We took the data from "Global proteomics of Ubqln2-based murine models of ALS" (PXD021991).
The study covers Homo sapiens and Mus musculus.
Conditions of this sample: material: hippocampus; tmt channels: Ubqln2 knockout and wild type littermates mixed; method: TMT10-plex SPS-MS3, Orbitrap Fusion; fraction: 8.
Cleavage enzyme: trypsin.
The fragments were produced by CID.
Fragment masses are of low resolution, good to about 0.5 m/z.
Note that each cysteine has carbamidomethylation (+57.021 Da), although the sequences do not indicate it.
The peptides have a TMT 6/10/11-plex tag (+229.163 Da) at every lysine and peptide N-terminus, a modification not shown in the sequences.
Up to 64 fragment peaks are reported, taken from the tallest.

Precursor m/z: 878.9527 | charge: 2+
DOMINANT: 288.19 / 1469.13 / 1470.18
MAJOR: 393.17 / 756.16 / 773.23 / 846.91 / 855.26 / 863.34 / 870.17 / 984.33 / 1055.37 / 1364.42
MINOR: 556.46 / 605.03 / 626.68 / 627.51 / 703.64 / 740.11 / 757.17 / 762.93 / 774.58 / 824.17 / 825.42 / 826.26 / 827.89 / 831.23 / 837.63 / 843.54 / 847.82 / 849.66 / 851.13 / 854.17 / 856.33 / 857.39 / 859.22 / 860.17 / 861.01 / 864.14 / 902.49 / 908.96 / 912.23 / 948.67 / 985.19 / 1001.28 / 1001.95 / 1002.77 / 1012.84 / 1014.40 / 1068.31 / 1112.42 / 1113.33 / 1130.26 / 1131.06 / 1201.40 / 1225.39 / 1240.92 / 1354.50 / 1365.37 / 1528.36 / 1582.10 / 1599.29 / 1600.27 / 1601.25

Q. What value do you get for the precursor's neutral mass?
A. 1755.891 Da [(m/z − 1.00728) × 2].

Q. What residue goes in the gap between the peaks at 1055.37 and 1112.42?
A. A difference of 57.05 is observed; it matches glycine (G), residue mass 57.02.

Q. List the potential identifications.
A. {"YYAEVEAGIEDLR": "very strong, 99%"}

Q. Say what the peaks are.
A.
288.19: y2
773.23: y7
902.49: y8
1001.28: y9
1130.26: y10
1201.40: y11
1364.42: y12
393.17: b1
756.16: b4
855.26: b5
984.33: b6
1055.37: b7
1112.42: b8
1225.39: b9
1354.50: b10
856.33: b5+i
985.19: b6+i
1113.33: b8+i
1365.37: y12+i

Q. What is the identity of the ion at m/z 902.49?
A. The peak at m/z 902.49 comes from y8, that is, the last 8 residues (EAGIEDLR), charge 1+.